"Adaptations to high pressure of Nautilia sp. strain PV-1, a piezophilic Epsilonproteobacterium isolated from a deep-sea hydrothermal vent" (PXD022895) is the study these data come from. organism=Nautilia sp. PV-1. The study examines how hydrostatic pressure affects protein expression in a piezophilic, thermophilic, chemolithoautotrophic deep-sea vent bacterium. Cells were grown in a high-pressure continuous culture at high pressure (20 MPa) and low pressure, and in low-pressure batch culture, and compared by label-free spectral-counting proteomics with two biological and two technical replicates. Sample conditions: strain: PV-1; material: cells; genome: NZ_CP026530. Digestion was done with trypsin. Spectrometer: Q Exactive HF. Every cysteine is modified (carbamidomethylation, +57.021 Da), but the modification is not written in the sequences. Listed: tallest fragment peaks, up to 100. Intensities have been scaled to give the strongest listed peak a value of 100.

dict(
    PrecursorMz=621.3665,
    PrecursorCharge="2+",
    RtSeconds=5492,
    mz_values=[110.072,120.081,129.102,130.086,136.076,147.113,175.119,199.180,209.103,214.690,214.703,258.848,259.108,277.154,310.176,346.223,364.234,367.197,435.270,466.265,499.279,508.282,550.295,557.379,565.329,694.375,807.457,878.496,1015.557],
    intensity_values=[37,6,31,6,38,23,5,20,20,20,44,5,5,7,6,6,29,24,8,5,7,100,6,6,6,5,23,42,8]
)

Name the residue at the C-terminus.
Lysine, symbol K.

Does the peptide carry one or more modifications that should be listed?
None to report.

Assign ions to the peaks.
147.113 (y1), 310.176 (y2), 367.197 (y3), 466.265 (y4), 565.329 (y5), 694.375 (y6), 807.457 (y7), 878.496 (y8), 1015.557 (y9), 508.282 (y9 2+), 364.234 (b3), 435.270 (b4), 129.102 (y1-H2O), 130.086 (y1-NH3), 499.279 (y9-H2O 2+), 346.223 (b3-H2O), 199.180 (a2), 209.103 (internal-HA), 110.072 (H immonium), 136.076 (Y immonium)

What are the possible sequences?
LLHAIEVVGYK [high]

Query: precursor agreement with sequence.
The computed m/z is 621.3663; the error is therefore +0.4 ppm.

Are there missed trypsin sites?
Zero missed sites.